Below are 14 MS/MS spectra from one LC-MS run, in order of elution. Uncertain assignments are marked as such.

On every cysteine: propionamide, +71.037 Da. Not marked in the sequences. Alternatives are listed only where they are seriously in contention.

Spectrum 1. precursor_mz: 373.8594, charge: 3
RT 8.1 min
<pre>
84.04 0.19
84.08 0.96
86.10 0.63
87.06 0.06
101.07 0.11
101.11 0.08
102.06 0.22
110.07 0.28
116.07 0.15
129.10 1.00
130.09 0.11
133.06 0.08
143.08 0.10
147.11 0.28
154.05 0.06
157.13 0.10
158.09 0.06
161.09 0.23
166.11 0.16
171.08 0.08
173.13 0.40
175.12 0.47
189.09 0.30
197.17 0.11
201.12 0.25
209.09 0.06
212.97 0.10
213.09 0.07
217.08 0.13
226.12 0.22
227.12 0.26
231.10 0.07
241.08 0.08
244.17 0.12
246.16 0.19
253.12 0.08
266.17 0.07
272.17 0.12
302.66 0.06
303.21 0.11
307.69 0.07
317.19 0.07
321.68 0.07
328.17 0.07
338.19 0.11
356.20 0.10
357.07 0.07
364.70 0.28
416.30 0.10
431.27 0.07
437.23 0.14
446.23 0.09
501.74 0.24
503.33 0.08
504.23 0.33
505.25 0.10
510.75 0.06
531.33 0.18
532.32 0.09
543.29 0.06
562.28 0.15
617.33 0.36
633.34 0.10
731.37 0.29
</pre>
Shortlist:
1. TSTVSTAHTSK 70%
Fragment assignments:
* 147.11 = y(1)
* 543.29 = y(5)
* 731.37 = y(7)
* 189.09 = b(2)
* 129.10 = y(1)-H2O
* 130.09 = y(1)-NH3
* 171.08 = b(2)-H2O
* 161.09 = a(2)
* 84.08 = K-NH3 immonium
* 101.11 = K immonium
* 110.07 = H immonium

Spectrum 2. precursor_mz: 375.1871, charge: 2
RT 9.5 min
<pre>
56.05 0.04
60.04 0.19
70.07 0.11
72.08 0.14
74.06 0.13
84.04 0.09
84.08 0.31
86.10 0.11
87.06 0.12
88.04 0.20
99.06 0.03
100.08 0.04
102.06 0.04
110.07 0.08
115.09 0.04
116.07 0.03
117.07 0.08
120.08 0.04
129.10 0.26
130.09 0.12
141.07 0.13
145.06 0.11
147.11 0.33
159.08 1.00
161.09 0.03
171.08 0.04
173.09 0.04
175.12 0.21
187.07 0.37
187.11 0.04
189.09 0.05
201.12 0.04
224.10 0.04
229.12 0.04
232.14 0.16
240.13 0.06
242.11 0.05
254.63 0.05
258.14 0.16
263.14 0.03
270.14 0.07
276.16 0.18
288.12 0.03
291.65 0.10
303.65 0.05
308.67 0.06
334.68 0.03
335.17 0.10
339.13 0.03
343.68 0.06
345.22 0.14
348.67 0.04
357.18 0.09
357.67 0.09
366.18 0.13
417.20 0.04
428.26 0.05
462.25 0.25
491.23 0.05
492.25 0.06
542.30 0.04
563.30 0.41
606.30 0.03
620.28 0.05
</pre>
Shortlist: unknown

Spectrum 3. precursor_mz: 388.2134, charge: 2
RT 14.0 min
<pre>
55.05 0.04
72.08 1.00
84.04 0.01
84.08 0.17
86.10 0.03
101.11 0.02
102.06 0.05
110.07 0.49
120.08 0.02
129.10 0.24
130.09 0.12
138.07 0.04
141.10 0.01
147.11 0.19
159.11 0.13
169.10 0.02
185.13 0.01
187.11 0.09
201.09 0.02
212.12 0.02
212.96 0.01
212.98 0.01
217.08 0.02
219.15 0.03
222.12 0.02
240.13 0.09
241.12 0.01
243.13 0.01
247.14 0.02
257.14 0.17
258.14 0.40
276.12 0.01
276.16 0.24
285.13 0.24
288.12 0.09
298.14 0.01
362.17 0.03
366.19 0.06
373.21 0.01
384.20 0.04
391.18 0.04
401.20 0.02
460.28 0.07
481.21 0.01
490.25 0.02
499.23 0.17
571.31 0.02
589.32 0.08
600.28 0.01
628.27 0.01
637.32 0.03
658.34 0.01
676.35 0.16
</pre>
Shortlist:
1. VSEAIEK 85%
Fragment assignments:
* 147.11 = y(1)
* 276.16 = y(2)
* 460.28 = y(4)
* 589.32 = y(5)
* 676.35 = y(6)
* 187.11 = b(2)
* 129.10 = y(1)-H2O
* 130.09 = y(1)-NH3
* 258.14 = y(2)-H2O
* 571.31 = y(5)-H2O
* 658.34 = y(6)-H2O
* 169.10 = b(2)-H2O
* 298.14 = b(3)-H2O
* 159.11 = a(2)
* 185.13 = int. AI
* 201.09 = int. EA
* 217.08 = int. SE
* 243.13 = int. IE
* 288.12 = int. SEA
* 401.20 = int. SEAI
* 72.08 = V immonium
* 84.04 = E-H2O immonium
* 84.08 = K-NH3 immonium
* 86.10 = L/I immonium
* 101.11 = K immonium
* 102.06 = E immonium

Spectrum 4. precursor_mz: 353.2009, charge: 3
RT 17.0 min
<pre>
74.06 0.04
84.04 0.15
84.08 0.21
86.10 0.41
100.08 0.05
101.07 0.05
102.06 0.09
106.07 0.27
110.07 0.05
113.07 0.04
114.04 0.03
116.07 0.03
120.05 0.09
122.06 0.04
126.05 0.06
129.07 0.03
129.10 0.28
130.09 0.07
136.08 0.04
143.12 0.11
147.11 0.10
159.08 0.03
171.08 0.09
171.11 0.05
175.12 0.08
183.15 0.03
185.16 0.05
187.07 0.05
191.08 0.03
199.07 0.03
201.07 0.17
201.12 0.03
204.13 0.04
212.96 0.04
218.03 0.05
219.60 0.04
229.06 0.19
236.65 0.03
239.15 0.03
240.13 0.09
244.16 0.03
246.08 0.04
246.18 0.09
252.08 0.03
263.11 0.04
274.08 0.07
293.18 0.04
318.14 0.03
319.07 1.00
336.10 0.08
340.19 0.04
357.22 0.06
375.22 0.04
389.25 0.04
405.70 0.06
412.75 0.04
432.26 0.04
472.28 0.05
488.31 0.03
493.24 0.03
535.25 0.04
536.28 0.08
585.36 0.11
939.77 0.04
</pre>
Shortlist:
1. ESQKPLEVK 90%
Fragment assignments:
* 147.11 = y(1)
* 74.06 = y(1)^2
* 246.18 = y(2)
* 375.22 = y(3)
* 488.31 = y(4)
* 585.36 = y(5)
* 293.18 = y(5)^2
* 129.10 = y(1)-H2O
* 130.09 = y(1)-NH3
* 357.22 = y(3)-H2O
* 412.75 = y(7)-NH3^2
* 199.07 = b(2)-H2O
* 102.06 = a(1)
* 340.19 = int. PLE
* 84.04 = E-H2O immonium
* 84.08 = K-NH3 immonium
* 86.10 = L/I immonium
* 101.07 = Q immonium

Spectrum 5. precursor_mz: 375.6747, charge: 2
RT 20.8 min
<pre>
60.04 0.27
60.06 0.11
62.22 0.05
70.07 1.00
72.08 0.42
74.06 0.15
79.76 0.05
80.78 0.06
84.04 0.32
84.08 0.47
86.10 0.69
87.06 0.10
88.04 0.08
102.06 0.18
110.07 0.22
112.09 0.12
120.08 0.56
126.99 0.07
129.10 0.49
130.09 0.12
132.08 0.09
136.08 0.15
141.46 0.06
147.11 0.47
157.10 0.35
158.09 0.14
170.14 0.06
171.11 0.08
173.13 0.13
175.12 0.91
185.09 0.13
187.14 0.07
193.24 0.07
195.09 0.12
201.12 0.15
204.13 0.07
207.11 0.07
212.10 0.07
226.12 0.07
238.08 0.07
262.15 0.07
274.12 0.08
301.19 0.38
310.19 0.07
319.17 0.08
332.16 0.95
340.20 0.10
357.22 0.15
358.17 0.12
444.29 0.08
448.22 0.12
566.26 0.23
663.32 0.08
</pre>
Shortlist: unassigned

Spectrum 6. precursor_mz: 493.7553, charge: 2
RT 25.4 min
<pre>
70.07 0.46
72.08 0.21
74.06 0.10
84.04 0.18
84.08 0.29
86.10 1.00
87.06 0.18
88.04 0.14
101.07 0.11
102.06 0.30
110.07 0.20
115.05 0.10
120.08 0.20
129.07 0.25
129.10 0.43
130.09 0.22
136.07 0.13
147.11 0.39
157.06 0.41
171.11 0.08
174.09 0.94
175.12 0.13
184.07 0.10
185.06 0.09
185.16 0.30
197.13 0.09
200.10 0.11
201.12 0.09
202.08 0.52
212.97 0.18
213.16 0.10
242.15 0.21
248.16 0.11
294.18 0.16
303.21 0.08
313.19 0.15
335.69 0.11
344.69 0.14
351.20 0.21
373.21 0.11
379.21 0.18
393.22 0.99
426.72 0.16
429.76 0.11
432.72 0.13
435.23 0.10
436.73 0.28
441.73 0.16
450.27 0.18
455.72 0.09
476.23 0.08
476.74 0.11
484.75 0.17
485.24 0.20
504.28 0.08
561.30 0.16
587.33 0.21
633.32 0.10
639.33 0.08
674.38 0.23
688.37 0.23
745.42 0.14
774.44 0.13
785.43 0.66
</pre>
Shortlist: no reliable match

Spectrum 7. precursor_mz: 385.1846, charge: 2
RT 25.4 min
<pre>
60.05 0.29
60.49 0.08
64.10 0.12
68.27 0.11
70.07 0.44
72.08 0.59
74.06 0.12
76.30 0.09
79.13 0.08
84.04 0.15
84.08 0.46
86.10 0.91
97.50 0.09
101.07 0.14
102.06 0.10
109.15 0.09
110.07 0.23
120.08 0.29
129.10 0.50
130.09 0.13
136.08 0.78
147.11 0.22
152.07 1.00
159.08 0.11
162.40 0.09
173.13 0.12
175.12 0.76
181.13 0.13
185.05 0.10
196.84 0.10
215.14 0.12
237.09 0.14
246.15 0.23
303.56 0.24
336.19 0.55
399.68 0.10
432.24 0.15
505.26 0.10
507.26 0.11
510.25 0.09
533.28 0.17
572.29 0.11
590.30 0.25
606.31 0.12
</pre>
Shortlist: no peptide assigned

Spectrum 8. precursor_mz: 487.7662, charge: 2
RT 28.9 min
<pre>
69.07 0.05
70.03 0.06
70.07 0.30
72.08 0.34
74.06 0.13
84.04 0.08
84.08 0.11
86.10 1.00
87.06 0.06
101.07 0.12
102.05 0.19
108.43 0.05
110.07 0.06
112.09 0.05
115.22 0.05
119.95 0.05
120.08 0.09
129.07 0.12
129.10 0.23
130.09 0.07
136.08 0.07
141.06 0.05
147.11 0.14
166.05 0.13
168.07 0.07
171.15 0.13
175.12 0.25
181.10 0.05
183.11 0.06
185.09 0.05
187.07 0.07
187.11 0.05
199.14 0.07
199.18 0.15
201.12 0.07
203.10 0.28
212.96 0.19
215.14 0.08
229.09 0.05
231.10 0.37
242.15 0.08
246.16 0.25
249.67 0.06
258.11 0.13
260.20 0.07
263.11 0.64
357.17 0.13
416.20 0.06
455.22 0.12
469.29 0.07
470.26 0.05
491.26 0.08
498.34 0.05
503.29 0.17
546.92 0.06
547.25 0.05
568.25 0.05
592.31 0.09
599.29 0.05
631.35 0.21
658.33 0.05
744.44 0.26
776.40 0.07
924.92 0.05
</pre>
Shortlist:
1. TELQNTLR 70%
Fragment assignments:
* 175.12 = y(1)
* 503.29 = y(4)
* 631.35 = y(5)
* 744.44 = y(6)
* 231.10 = b(2)
* 455.22 = b(4)-NH3
* 74.06 = a(1)
* 203.10 = a(2)
* 84.04 = E-H2O immonium
* 86.10 = L/I immonium
* 87.06 = N immonium
* 101.07 = Q immonium
* 102.05 = E immonium
* 112.09 = R-NH3 immonium

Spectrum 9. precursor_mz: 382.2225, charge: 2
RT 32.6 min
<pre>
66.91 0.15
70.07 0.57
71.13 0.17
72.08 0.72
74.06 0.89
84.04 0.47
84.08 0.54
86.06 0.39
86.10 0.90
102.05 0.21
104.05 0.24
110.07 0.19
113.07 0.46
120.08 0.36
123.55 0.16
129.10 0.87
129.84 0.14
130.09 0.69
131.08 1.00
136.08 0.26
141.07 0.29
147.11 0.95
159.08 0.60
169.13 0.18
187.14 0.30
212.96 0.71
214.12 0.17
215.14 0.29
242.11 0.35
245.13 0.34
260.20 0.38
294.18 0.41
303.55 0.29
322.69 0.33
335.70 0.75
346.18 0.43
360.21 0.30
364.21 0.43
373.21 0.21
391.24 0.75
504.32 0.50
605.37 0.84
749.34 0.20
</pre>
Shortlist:
1. GTTLMIK 90%
Fragment assignments:
* 147.11 = y(1)
* 260.20 = y(2)
* 391.24 = y(3)
* 504.32 = y(4)
* 605.37 = y(5)
* 159.08 = b(2)
* 129.10 = y(1)-H2O
* 130.09 = y(1)-NH3
* 294.18 = y(5)-H2O^2
* 141.07 = b(2)-H2O
* 242.11 = b(3)-H2O
* 131.08 = a(2)
* 187.14 = int. TL-CO
* 215.14 = int. TL
* 245.13 = int. LM
* 346.18 = int. TLM
* 74.06 = T immonium
* 84.08 = K-NH3 immonium
* 86.10 = L/I immonium
* 104.05 = M immonium

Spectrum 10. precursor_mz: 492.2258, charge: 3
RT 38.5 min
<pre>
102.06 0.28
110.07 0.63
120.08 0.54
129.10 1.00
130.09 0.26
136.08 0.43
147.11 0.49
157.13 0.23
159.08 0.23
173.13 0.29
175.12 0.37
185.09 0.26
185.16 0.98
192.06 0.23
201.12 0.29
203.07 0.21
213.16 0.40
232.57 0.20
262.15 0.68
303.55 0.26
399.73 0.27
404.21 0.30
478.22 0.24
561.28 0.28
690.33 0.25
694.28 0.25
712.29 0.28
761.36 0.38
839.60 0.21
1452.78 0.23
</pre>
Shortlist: not identified

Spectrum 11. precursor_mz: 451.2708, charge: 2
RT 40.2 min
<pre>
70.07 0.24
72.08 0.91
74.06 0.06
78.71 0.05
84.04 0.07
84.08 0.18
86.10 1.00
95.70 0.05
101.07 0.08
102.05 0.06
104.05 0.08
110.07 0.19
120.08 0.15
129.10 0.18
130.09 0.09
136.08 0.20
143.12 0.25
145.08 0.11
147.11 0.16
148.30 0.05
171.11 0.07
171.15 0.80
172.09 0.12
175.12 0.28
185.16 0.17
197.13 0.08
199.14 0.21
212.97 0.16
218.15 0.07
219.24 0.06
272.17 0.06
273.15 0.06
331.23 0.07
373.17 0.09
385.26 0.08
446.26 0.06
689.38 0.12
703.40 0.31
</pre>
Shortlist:
1. VVSGIDLAK 85%
Fragment assignments:
* 147.11 = y(1)
* 218.15 = y(2)
* 331.23 = y(3)
* 446.26 = y(4)
* 703.40 = y(7)
* 199.14 = b(2)
* 129.10 = y(1)-H2O
* 130.09 = y(1)-NH3
* 171.15 = a(2)
* 143.12 = int. GI-CO
* 171.11 = int. GI
* 373.17 = int. SGID
* 72.08 = V immonium
* 84.08 = K-NH3 immonium
* 86.10 = L/I immonium

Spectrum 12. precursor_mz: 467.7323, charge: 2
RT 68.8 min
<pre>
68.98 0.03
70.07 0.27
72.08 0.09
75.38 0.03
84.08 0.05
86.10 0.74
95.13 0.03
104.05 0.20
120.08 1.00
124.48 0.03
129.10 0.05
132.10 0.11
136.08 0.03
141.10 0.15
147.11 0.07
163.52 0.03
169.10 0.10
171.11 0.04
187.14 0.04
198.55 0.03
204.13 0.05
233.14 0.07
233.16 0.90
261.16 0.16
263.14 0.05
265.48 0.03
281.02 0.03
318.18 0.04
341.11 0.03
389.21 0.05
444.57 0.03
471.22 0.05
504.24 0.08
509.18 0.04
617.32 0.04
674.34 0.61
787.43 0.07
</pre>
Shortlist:
1. KTSNENNK 50%
Fragment assignments:
* 147.11 = y(1)
* 261.16 = y(2)
* 504.24 = y(4)
* 129.10 = y(1)-H2O
* 84.08 = K-NH3 immonium

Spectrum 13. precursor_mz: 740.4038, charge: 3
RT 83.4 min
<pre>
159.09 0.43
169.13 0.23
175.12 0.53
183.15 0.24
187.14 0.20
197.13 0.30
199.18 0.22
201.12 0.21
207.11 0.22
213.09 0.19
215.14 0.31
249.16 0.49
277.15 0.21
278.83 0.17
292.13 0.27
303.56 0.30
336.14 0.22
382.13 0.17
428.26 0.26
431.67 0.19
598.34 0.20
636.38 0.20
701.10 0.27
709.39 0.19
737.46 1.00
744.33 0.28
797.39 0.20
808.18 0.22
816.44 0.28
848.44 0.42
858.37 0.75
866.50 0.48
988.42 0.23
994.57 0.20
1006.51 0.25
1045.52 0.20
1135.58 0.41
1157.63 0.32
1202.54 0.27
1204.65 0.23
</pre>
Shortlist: none found

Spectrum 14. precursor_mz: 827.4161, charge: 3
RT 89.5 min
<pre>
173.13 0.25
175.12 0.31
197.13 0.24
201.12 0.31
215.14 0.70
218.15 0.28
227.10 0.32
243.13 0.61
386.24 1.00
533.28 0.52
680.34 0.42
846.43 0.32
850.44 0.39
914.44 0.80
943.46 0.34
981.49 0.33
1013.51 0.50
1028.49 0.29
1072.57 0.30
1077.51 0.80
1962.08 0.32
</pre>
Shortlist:
1. LEITMLSQGVSMLYSFFM(+15.99)PAAK 90%
Fragment assignments:
* 218.15 = y(2)
* 386.24 = y(4)
* 533.28 = y(5)
* 680.34 = y(6)
* 914.44 = y(8)
* 1077.51 = y(9)
* 243.13 = b(2)
* 1072.57 = b(10)
* 201.12 = y(2)-NH3
* 850.44 = y(8)-CH4SO
* 1013.51 = y(9)-CH4SO
* 215.14 = a(2)

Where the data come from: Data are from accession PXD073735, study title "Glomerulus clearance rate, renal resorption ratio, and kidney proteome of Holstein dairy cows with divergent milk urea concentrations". The sample originates from Bos taurus. Digested with trypsin. The mass spectrometer was Q Exactive HF.